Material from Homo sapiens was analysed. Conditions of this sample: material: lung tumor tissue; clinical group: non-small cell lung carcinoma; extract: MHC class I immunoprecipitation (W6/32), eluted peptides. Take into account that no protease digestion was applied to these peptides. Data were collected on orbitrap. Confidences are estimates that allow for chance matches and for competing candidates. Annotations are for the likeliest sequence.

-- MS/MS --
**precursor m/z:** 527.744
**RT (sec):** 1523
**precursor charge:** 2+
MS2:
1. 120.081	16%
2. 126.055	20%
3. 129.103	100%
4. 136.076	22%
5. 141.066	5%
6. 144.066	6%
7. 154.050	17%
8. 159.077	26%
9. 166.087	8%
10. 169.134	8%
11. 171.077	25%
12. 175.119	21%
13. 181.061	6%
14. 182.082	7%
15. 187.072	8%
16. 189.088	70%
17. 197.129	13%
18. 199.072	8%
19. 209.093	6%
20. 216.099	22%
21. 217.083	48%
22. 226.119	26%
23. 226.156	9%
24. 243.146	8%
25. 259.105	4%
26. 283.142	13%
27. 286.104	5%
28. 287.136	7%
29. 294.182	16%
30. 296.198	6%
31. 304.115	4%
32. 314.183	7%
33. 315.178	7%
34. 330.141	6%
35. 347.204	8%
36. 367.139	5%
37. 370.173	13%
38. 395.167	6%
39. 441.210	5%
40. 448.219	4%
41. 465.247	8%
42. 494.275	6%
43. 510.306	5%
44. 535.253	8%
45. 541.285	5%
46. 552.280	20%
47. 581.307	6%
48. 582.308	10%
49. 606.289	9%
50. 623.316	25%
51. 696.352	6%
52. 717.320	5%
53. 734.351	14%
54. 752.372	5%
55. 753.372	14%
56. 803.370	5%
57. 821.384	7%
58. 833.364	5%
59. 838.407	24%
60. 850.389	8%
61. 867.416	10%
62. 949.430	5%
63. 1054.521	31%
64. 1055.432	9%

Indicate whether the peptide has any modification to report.
Modifications to report: none.

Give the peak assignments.
* 166.087 = y1 +F
* 294.182 = y2 +K
* 465.247 = y4 +GN
* 552.280 = y5 +S
* 623.316 = y6 +A
* 838.407 = y8 +SQ
* 217.083 = b2 +SE
* 304.115 = b3 +S
* 448.219 = y4-NH3
* 535.253 = y5-NH3
* 606.289 = y6-NH3
* 734.351 = y7-NH3
* 821.384 = y8-NH3
* 199.072 = b2-H2O
* 286.104 = b3-H2O
* 189.088 = a2
* 216.099 = internal ASG
* 259.105 = internal SGN
* 287.136 = internal SQA
* 330.141 = internal ASGN
* 120.081 = immonium F

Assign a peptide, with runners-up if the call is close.
SESQASGNKF
Est. probability: 99%
Alternative assignments: n/a

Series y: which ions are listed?
y1, y2, y4, y5, y6 and y8.

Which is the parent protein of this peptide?
Serine/threonine-protein kinase SMG1 (SMG1, Q96Q15), residues 1869 to 1878.